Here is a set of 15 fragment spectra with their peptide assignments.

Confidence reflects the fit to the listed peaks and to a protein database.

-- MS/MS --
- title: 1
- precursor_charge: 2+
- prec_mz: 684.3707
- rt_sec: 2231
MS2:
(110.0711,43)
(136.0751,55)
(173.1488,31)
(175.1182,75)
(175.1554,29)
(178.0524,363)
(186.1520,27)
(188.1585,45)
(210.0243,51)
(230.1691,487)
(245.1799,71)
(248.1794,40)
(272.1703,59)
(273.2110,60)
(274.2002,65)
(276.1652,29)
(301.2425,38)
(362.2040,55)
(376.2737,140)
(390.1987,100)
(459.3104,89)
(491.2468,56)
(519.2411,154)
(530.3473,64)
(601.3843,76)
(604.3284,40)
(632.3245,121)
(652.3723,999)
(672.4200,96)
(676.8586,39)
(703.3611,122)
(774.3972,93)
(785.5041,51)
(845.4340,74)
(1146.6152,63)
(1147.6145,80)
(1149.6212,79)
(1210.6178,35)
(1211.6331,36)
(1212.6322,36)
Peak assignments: 376.2737 is y1 +K(+229.16) | 390.1987 is b1 +(+229.16)-C(+57.02) | 519.2411 is b2 +E | 632.3245 is b3 +L | 703.3611 is b4 +A | 774.3972 is b5 +A | 845.4340 is b6 +A | 459.3104 is y2-64 | 530.3473 is y3-64 | 601.3843 is y4-64 | 672.4200 is y5-64 | 785.5041 is y6-64 | 362.2040 is a1 | 491.2468 is a2 | 604.3284 is a3 | 652.3723 is parent-64^2 | 230.1691 is tag ion
Proposed sequence: (+229.16)-C(+57.02)ELAAAM(+15.99)K(+229.16)
Chance of being right: 99%
Alternatives: none close
Matched intensity: 66%; Cleavages seen: 7 of 7; Observed mass: 1366.727 Da; Order not shown by the fragments: none

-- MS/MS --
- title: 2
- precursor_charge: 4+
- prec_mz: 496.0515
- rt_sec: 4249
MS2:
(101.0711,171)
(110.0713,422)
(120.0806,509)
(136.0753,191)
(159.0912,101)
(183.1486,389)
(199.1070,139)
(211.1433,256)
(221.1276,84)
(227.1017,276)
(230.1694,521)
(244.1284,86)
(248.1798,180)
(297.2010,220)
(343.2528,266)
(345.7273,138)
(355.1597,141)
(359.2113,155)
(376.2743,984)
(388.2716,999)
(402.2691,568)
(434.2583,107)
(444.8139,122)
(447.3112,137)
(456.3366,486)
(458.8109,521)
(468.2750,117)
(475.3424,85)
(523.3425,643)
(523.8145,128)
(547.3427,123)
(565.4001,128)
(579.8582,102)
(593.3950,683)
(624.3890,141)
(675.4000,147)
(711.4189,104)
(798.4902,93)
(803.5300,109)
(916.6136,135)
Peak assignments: 376.2743 is y1 +K(+229.16) | 523.3425 is y2 +F | 624.3890 is y3 +T | 711.4189 is y4 +S | 343.2528 is b1 +(+229.16)-L | 456.3366 is b2 +L | 593.3950 is b3 +H | 297.2010 is b3^2 | 345.7273 is b4^2 +P | 803.5300 is b5 +I | 402.2691 is b5^2 | 916.6136 is b6 +I | 458.8109 is b6^2 | 565.4001 is a3 | 183.1486 is int. PI-28 | 199.1070 is int. PE-28 | 211.1433 is int. PI | 227.1017 is int. PE | 355.1597 is int. PEQ | 101.0711 is imm. Q | 110.0713 is imm. H | 120.0806 is imm. F | 230.1694 is tag ion
Proposed sequence: (+229.16)-LLHPIIPEQSTFK(+229.16)
Chance of being right: 99%
Alternatives: none close
Matched intensity: 73%; Cleavages seen: 10 of 12; Observed mass: 1980.177 Da; Order not shown by the fragments: P7-Q9

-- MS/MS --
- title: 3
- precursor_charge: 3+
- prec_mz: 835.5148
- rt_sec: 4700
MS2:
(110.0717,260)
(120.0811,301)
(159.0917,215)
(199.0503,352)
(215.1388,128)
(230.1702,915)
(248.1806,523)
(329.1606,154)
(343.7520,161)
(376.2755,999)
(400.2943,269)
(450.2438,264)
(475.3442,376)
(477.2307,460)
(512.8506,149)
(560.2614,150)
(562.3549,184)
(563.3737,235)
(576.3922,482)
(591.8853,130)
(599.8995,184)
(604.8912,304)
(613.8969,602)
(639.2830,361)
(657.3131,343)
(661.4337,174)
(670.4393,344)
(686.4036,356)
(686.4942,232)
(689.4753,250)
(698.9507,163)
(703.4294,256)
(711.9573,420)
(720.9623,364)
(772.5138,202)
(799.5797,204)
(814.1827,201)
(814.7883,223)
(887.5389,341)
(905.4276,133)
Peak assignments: 376.2755 is y1 +K(+229.16) | 475.3442 is y2 +V | 576.3922 is y3 +T | 689.4753 is y4 +L | 686.4942 is b2 +(+229.16)-VK(+229.16) | 343.7520 is b2^2 | 799.5797 is b3 +I | 400.2943 is b3^2 | 512.8506 is b6^2 +PAG | 563.3737 is b7^2 +T | 613.8969 is b8^2 +T | 670.4393 is b9^2 +L | 720.9623 is b10^2 +T | 772.5138 is y5-64 | 887.5389 is y6-64 | 604.8912 is b8-18^2 | 661.4337 is b9-18^2 | 711.9573 is b10-18^2 | 814.1827 is parent-64^3 | 215.1388 is int. TL | 230.1702 is tag ion
Proposed sequence: (+229.16)-VK(+229.16)IPAGTTLTLDM(+15.99)LTVK(+229.16)
Chance of being right: 99%
Alternatives: none close
Matched intensity: 59%; Cleavages seen: 11 of 16; Observed mass: 2503.523 Da; Order not shown by the fragments: V1-K2, P4-G6, L11-M13

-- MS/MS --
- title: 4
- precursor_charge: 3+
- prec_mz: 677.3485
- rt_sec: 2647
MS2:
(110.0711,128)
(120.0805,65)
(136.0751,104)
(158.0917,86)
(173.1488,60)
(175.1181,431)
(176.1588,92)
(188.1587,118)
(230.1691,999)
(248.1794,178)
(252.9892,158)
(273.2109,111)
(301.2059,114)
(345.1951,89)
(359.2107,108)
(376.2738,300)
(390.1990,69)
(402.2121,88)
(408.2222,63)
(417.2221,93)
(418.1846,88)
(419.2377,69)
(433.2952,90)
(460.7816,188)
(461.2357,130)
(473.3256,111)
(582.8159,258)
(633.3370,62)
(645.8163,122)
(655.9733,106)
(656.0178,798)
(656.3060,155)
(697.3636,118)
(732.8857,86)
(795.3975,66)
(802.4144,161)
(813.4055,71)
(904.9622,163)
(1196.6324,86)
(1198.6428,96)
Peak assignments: 175.1181 is y1 +R | 419.2377 is y3 +PF | 301.2059 is b1 +(+229.16)-A | 460.7816 is b4^2 +FK(+229.16)D | 582.8159 is b6^2 +ED | 633.3370 is b7^2 +T | 697.3636 is b8^2 +Q | 732.8857 is b9^2 +A | 158.0917 is y1-17 | 402.2121 is y3-17 | 802.4144 is y7-64 | 273.2109 is a1 | 656.0178 is parent-64^3 | 120.0805 is imm. F | 230.1691 is tag ion
Proposed sequence: (+229.16)-AFK(+229.16)DEDTQAM(+15.99)PFR
Chance of being right: 99%
Alternatives: none close
Matched intensity: 56%; Cleavages seen: 8 of 12; Observed mass: 2029.024 Da; Order not shown by the fragments: F2-D4, E5-D6, P11-F12

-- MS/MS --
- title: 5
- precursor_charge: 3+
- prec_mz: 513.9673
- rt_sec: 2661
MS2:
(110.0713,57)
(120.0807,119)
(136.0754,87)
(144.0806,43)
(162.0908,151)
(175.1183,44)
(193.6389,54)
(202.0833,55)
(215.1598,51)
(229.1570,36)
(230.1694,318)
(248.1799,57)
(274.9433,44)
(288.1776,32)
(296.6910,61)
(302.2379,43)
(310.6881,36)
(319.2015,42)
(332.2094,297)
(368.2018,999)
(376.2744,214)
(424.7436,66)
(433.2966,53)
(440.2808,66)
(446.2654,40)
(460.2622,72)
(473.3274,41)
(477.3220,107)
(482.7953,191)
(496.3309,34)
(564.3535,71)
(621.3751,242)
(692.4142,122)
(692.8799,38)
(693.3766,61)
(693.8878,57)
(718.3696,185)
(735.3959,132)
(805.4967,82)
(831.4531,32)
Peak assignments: 376.2744 is y1 +K(+229.16) | 477.3220 is y2 +T | 564.3535 is y3 +S | 621.3751 is y4 +G | 692.4142 is y5 +A | 805.4967 is y6 +I | 193.6389 is b1^2 +(+229.16)-R | 229.1570 is b2^2 +A | 310.6881 is b3^2 +Y | 735.3959 is b4 +D | 368.2018 is b4^2 | 424.7436 is b5^2 +I | 460.2622 is b6^2 +A | 440.2808 is b2-17 | 718.3696 is b4-17 | 831.4531 is b5-17 | 136.0754 is imm. Y | 230.1694 is tag ion
Proposed sequence: (+229.16)-RAYDIAGSTK(+229.16)
Chance of being right: 99%
Alternatives: none close
Matched intensity: 64%; Cleavages seen: 9 of 9; Observed mass: 1538.880 Da; Order not shown by the fragments: none

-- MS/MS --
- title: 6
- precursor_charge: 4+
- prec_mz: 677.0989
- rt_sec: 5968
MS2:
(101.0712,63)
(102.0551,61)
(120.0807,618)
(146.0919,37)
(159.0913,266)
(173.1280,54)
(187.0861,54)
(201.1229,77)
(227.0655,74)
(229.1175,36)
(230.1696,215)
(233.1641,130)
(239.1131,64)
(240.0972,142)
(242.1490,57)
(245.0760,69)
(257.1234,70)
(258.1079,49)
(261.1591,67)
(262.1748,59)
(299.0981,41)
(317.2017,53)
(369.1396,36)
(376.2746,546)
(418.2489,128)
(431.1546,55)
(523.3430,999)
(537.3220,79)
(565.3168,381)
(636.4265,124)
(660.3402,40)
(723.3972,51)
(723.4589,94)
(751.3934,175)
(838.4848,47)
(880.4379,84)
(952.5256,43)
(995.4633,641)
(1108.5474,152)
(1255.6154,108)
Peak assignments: 376.2746 is y1 +K(+229.16) | 523.3430 is y2 +F | 262.1748 is y2^2 | 636.4265 is y3 +I | 723.4589 is y4 +S | 838.4848 is y5 +D | 952.5256 is y6 +N | 317.2017 is b1 +(+229.16)-S | 418.2489 is b2 +T | 565.3168 is b3 +F | 751.3934 is b4 +W | 880.4379 is b5 +E | 995.4633 is b6 +D | 1108.5474 is b7 +I | 1255.6154 is b8 +F | 660.3402 is y9-18^2 | 537.3220 is a3 | 723.3972 is a4 | 173.1280 is int. SI-28 | 201.1229 is int. SI | 227.0655 is int. ED-18 | 229.1175 is int. DI | 233.1641 is int. IF-28 | 240.0972 is int. QE-18 | 242.1490 is int. IQ | 245.0760 is int. ED | 257.1234 is int. QQ | 258.1079 is int. QE | 261.1591 is int. IF | 431.1546 is int. WED | 101.0712 is imm. Q | 102.0551 is imm. E | 120.0807 is imm. F | 159.0913 is imm. W | 230.1696 is tag ion
Proposed sequence: (+229.16)-STFWEDIFIQQENDSIFK(+229.16)
Chance of being right: 99%
Alternatives: none close
Matched intensity: 96%; Cleavages seen: 14 of 17; Observed mass: 2704.366 Da; Order not shown by the fragments: I9-E12

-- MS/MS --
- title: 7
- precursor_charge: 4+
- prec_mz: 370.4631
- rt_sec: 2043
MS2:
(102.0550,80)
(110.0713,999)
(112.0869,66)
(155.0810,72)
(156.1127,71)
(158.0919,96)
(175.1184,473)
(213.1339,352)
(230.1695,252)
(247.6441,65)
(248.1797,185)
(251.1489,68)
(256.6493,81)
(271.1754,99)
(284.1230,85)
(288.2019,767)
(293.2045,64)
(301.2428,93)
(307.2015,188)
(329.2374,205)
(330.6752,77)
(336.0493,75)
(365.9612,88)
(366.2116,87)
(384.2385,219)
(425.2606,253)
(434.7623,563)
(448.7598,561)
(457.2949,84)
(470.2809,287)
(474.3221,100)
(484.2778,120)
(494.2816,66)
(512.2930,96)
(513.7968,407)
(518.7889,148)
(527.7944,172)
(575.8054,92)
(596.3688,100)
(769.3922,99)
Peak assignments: 175.1184 is y1 +R | 288.2019 is y2 +L | 425.2606 is y3 +H | 213.1339 is y3^2 | 512.2930 is y4 +S | 256.6493 is y4^2 | 769.3922 is y7 +GEA | 575.8054 is y10^2 +QRP | 329.2374 is b1 +(+229.16)-V | 457.2949 is b2 +Q | 307.2015 is b3^2 +R | 384.2385 is b5^2 +PG | 448.7598 is b6^2 +E | 484.2778 is b7^2 +A | 527.7944 is b8^2 +S | 158.0919 is y1-17 | 271.1754 is y2-17 | 494.2816 is y4-18 | 247.6441 is y4-18^2 | 596.3688 is b3-17 | 518.7889 is b8-18^2 | 301.2428 is a1 | 365.9612 is parent-18^4 | 366.2116 is parent-17^4 | 155.0810 is int. PG | 251.1489 is int. HL | 284.1230 is int. PGE | 102.0550 is imm. E | 110.0713 is imm. H | 112.0869 is imm. R-17 | 230.1695 is tag ion
Proposed sequence: (+229.16)-VQRPGEASHLR
Chance of being right: 99%
Alternatives: none close
Matched intensity: 77%; Cleavages seen: 10 of 10; Observed mass: 1477.823 Da; Order not shown by the fragments: none

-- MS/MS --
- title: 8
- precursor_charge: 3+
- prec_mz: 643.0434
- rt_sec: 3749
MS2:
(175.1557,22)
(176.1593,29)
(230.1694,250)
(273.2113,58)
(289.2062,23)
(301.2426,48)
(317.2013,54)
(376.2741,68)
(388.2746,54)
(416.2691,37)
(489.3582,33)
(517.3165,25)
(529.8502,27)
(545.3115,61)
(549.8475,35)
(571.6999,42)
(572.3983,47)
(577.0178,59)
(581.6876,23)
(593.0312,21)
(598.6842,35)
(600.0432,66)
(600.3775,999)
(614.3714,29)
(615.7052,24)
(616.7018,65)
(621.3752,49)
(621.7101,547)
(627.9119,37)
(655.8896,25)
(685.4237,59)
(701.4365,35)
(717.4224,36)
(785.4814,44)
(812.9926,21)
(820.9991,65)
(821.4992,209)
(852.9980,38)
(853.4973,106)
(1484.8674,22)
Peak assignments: 376.2741 is y1 +K(+229.16) | 489.3582 is y2 +I | 317.2013 is b1 +(+229.16)-S | 416.2691 is b2 +V | 545.3115 is b3 +E | 572.3983 is y3-64 | 701.4365 is y4-64 | 289.2062 is a1 | 388.2746 is a2 | 517.3165 is a3 | 621.7101 is parent-64^3 | 230.1694 is tag ion
Proposed sequence: (+229.16)-SVEM(+15.99)LK(+229.16)EM(+15.99)IK(+229.16)
Chance of being right: 90%
Alternatives: none close
Matched intensity: 35%; Cleavages seen: 5 of 9; Observed mass: 1926.108 Da; Order not shown by the fragments: M4-M8

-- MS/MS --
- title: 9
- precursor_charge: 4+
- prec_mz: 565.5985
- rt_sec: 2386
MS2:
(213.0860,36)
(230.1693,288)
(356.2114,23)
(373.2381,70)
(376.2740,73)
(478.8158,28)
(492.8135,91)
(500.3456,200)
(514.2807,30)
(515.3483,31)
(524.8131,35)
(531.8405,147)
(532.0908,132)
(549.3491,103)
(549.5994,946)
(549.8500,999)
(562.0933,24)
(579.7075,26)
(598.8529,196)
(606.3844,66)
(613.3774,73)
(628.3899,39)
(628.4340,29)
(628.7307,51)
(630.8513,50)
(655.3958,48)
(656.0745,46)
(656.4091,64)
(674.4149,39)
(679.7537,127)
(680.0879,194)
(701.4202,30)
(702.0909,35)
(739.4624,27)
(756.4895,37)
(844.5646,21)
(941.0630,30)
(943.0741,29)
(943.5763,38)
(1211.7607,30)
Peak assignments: 376.2740 is y1 +K(+229.16) | 500.3456 is y6^2 | 1211.7607 is y8 +PD | 606.3844 is y8^2 | 524.8131 is b5^2 | 630.8513 is b7^2 +PD | 515.3483 is y2-17 | 628.4340 is y3-17 | 756.4895 is y4-17 | 549.3491 is y7-17^2 | 514.2807 is b3-64 | 549.5994 is parent-64^4 | 230.1693 is tag ion | 549.8500 is parent-64^4+i
Proposed sequence: (+229.16)-M(+15.99)NSIK(+229.16)PDLIQLRK(+229.16)
Chance of being right: 90%
Alternatives: none close
Matched intensity: 64%; Cleavages seen: 3 of 12; Observed mass: 2258.365 Da; Order not shown by the fragments: M1-K5, P6-D7, L8-R12

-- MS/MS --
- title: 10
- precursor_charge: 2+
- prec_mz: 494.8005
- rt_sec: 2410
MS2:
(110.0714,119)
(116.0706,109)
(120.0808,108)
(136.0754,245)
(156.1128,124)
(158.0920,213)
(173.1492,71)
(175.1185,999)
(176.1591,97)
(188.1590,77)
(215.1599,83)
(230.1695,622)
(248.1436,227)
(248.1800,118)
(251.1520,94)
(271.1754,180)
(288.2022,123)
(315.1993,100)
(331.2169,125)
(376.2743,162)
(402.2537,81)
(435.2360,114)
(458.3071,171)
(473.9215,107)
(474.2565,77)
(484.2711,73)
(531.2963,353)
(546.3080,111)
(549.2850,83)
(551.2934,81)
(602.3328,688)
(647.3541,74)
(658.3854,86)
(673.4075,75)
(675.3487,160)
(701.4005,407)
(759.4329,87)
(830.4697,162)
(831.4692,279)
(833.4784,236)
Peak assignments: 175.1185 is y1 +R | 288.2022 is y2 +I | 458.3071 is y4 +AV | 658.3854 is y6 +AE | 331.2169 is b1 +(+229.16)-T | 402.2537 is b2 +A | 531.2963 is b3 +E | 602.3328 is b4 +A | 701.4005 is b5 +V | 158.0920 is y1-17 | 271.1754 is y2-17 | 673.4075 is a5 | 230.1695 is tag ion
Proposed sequence: (+229.16)-TAEAVIR
Chance of being right: 99%
Alternatives: none close
Matched intensity: 55%; Cleavages seen: 6 of 6; Observed mass: 987.586 Da; Order not shown by the fragments: none

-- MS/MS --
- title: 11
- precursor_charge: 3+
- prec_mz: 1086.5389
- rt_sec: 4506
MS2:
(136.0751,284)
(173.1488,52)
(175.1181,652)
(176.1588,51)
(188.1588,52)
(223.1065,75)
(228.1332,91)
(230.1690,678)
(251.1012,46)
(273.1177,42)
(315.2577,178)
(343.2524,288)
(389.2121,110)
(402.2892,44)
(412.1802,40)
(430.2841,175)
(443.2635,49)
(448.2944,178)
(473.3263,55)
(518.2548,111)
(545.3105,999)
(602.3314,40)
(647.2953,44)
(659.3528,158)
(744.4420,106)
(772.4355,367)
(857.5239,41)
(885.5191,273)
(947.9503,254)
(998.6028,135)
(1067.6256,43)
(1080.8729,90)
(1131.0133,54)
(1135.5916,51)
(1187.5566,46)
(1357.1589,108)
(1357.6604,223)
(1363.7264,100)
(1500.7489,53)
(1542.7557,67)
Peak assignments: 175.1181 is y1 +R | 389.2121 is y3 +VD | 518.2548 is y4 +E | 647.2953 is y5 +E | 1135.5916 is y7 +MK(+229.16) | 1500.7489 is y10 +TTY | 947.9503 is y14^2 | 1357.1589 is y22^2 | 343.2524 is b1 +(+229.16)-L | 430.2841 is b2 +S | 545.3105 is b3 +D | 602.3314 is b4 +G | 659.3528 is b5 +G | 772.4355 is b6 +L | 885.5191 is b7 +L | 998.6028 is b8 +L | 1363.7264 is b11 +SYD | 273.1177 is y2-17 | 1067.6256 is b9-18 | 315.2577 is a1 | 402.2892 is a2 | 744.4420 is a6 | 857.5239 is a7 | 1080.8729 is parent-17^3 | 223.1065 is int. SY-28 | 228.1332 is int. GGL | 251.1012 is int. SY | 136.0751 is imm. Y | 230.1690 is tag ion | 1357.6604 is y22^2+i
Proposed sequence: (+229.16)-LSDGGLLLSYDGSSYTTYMK(+229.16)EEVDR
Chance of being right: 99%
Alternatives: none close
Matched intensity: 90%; Cleavages seen: 15 of 24; Observed mass: 3256.595 Da; Order not shown by the fragments: S9-D11, G12-Y15, T16-Y18, M19-K20, V23-D24

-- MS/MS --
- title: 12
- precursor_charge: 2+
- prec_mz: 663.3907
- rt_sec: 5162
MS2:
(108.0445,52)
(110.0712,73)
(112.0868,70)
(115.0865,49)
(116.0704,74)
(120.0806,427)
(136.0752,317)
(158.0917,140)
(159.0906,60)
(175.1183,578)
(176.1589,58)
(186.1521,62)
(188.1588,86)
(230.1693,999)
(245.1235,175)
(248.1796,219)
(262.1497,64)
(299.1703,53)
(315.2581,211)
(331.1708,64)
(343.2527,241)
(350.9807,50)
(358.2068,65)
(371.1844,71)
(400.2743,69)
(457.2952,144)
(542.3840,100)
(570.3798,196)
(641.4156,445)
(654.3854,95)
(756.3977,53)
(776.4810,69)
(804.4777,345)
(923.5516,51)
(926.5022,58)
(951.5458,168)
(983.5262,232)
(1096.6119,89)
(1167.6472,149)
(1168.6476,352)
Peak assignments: 175.1183 is y1 +R | 262.1497 is y2 +S | 756.3977 is y6 | 926.5022 is y8 +GI | 983.5262 is y9 +G | 343.2527 is b1 +(+229.16)-L | 400.2743 is b2 +G | 457.2952 is b3 +G | 570.3798 is b4 +I | 641.4156 is b5 +A | 804.4777 is b6 +Y | 951.5458 is b7 +F | 158.0917 is y1-17 | 245.1235 is y2-17 | 358.2068 is y3-17 | 315.2581 is a1 | 542.3840 is a4 | 776.4810 is a6 | 923.5516 is a7 | 654.3854 is parent-18^2 | 299.1703 is int. GGIA | 112.0868 is imm. R-17 | 120.0806 is imm. F | 136.0752 is imm. Y | 230.1693 is tag ion
Proposed sequence: (+229.16)-LGGIAYFLSR
Chance of being right: 99%
Alternatives: none close
Matched intensity: 78%; Cleavages seen: 9 of 9; Observed mass: 1324.767 Da; Order not shown by the fragments: none

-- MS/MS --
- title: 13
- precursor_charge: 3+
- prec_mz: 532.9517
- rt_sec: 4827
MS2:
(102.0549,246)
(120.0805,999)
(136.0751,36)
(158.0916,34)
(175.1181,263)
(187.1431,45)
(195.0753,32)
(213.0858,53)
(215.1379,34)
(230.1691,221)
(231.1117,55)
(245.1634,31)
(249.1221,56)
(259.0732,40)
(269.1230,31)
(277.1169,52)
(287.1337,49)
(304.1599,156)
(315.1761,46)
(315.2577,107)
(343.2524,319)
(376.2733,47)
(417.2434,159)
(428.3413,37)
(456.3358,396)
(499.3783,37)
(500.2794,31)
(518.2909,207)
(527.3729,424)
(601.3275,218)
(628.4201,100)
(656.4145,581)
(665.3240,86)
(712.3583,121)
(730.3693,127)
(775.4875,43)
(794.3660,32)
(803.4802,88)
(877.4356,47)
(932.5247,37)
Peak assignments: 175.1181 is y1 +R | 304.1599 is y2 +E | 417.2434 is y3 +L | 518.2909 is y4 +T | 665.3240 is y5 +M(+15.99) | 794.3660 is y6 +E | 343.2524 is b1 +(+229.16)-I | 456.3358 is b2 +L | 527.3729 is b3 +A | 656.4145 is b4 +E | 803.4802 is b5 +F | 932.5247 is b6 +E | 158.0916 is y1-17 | 287.1337 is y2-17 | 500.2794 is y4-18 | 601.3275 is y5-64 | 730.3693 is y6-64 | 877.4356 is y7-64 | 315.2577 is a1 | 428.3413 is a2 | 499.3783 is a3 | 628.4201 is a4 | 775.4875 is a5 | 187.1431 is int. TL-28 | 215.1379 is int. TL | 249.1221 is int. EF-28 | 277.1169 is int. EF | 102.0549 is imm. E | 120.0805 is imm. F | 230.1691 is tag ion
Proposed sequence: (+229.16)-ILAEFEM(+15.99)TLER
Chance of being right: 99%
Alternatives: none close
Matched intensity: 91%; Cleavages seen: 10 of 10; Observed mass: 1595.833 Da; Order not shown by the fragments: none

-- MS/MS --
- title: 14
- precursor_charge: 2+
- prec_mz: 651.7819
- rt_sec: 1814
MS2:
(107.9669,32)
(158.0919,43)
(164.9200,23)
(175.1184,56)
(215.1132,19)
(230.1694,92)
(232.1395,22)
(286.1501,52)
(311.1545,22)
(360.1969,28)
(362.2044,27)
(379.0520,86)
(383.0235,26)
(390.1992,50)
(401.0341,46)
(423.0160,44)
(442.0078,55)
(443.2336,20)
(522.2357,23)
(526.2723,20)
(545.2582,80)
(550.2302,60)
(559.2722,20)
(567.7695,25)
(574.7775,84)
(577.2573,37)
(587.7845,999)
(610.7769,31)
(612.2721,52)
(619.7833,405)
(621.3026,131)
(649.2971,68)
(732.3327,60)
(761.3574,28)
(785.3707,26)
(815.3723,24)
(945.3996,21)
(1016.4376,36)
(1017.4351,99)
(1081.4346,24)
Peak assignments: 175.1184 is y1 +R | 232.1395 is y2 +G | 360.1969 is y3 +Q | 390.1992 is b1 +(+229.16)-C(+57.02) | 550.2302 is b2 +C(+57.02) | 649.2971 is b3 +V | 158.0919 is y1-17 | 215.1132 is y2-17 | 443.2336 is y4-64 | 732.3327 is b4-64 | 362.2044 is a1 | 522.2357 is a2 | 621.3026 is a3 | 619.7833 is parent-64^2 | 230.1694 is tag ion
Proposed sequence: (+229.16)-C(+57.02)C(+57.02)VM(+15.99)M(+15.99)QGR
Chance of being right: 99%
Alternatives: none close
Matched intensity: 36%; Cleavages seen: 6 of 7; Observed mass: 1301.549 Da; Order not shown by the fragments: none

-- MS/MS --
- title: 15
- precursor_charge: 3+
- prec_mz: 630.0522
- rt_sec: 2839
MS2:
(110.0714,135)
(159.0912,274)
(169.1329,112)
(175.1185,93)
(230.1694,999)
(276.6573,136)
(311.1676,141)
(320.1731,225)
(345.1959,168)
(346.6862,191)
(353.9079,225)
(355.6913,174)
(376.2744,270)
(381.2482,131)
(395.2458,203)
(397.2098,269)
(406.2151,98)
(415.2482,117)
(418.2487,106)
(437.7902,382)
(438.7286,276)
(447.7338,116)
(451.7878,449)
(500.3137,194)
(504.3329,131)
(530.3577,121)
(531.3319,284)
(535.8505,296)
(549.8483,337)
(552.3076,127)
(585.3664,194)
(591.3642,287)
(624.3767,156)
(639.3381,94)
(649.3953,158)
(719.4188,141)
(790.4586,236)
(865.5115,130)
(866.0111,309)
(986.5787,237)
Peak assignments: 376.2744 is y1 +K(+229.16) | 504.3329 is y2 +Q | 591.3642 is y3 +S | 719.4188 is y4 +Q | 790.4586 is y5 +A | 986.5787 is y7 +PV | 345.1959 is b1 +(+229.16)-D | 395.2458 is b3^2 +SK(+229.16) | 451.7878 is b4^2 +L | 500.3137 is b5^2 +P | 549.8483 is b6^2 +V | 585.3664 is b7^2 +A | 649.3953 is b8^2 +Q | 624.3767 is parent-17^3 | 381.2482 is int. LPVA | 230.1694 is tag ion
Proposed sequence: (+229.16)-DSK(+229.16)LPVAQSQK(+229.16)
Chance of being right: 99%
Alternatives: none close
Matched intensity: 49%; Cleavages seen: 9 of 10; Observed mass: 1887.135 Da; Order not shown by the fragments: S2-K3

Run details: In terms of species, the sample is from Mus musculus. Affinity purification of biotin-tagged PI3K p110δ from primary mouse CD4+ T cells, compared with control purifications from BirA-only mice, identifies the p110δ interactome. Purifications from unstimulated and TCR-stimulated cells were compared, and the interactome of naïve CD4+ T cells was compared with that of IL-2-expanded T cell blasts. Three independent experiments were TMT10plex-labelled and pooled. Experimental condition: material: CD4+ T cell blasts; extract: streptavidin affinity purification; mixed: p110δ-AviTag vs control pull-down, unstimulated vs TCR-stimulated. enzyme=trypsin. The fragmentation method was HCD, and the measurements were made on Q Exactive Plus.